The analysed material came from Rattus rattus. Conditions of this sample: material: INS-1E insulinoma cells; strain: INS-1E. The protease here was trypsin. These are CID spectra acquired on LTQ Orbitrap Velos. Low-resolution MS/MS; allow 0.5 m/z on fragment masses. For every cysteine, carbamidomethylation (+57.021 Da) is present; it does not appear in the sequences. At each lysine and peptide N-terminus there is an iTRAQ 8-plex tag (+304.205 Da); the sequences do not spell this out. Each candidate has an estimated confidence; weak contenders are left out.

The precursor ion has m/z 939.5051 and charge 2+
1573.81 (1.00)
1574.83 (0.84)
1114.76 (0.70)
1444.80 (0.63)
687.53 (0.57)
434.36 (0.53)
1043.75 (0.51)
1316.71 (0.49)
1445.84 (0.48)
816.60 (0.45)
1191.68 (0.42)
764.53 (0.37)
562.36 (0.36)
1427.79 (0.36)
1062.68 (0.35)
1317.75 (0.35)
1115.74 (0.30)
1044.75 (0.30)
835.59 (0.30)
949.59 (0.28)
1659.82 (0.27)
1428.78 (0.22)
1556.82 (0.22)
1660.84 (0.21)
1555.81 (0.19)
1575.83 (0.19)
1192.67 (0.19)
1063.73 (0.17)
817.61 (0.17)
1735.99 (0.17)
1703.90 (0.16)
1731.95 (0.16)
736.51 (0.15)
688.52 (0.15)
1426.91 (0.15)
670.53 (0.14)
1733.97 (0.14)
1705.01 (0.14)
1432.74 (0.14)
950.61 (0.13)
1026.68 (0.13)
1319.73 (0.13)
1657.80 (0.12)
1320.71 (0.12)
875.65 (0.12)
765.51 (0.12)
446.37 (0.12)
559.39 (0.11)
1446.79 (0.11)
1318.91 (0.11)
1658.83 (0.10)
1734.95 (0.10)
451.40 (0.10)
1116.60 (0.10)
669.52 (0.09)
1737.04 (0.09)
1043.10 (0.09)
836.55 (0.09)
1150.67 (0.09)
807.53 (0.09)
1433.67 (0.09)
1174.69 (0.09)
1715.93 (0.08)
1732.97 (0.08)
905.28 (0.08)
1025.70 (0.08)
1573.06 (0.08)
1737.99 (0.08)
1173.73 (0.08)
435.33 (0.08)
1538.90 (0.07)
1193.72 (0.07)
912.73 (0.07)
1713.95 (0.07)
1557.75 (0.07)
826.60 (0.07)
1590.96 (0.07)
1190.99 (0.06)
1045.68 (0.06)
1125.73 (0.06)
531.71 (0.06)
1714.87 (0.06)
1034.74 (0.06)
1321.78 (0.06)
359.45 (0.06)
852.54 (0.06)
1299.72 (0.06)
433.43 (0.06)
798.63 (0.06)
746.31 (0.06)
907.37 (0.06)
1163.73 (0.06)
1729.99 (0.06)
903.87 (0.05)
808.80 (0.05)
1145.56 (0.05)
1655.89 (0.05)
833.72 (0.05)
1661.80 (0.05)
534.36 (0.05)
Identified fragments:
  359.45 y3
  434.36 b1
  435.33 b1 isotope
  446.37 y4
  534.36 a2
  559.39 y5
  562.36 b2
  669.52 y6-H2O
  670.53 y6-NH3
  687.53 y6
  688.52 y6 isotope
  736.51 a3
  764.53 b3
  765.51 b3 isotope
  798.63 y7-H2O
  807.53 a4
  816.60 y7
  835.59 b4
  836.55 b4 isotope
  912.73 y8-NH3
  949.59 b5
  950.61 b5 isotope
  1025.70 y9-H2O
  1026.68 y9-NH3
  1034.74 a6
  1043.75 y9
  1044.75 y9 isotope
  1062.68 b6
  1063.73 b6 isotope
  1114.76 y10
  1115.74 y10 isotope
  1163.73 a7
  1173.73 b7-H2O
  1174.69 b7-NH3
  1191.68 b7
  1192.67 b7 isotope
  1299.72 y11-NH3
  1316.71 y11
  1317.75 y11 isotope
  1319.73 b8
  1320.71 b8 isotope
  1426.91 y12-H2O
  1427.79 y12-NH3
  1428.78 y12-NH3 isotope
  1432.74 b9
  1433.67 b9 isotope
  1444.80 y12
  1445.84 y12 isotope
  1590.96 b11
  1703.90 b12
  1705.01 b12 isotope
Top hit: EQW[Oxidation]ANLEQLSAIR (90%)
Modifications: oxidation on W3; Theoretical neutral mass: 1876.9950 Da; Mass error: +0.4 ppm; Backbone bonds with an ion: 12 of 12; From protein: Spectrin beta chain (Sptbn1, A6JQC5); Measured neutral mass: 1876.996 Da; Order not shown by the fragments: none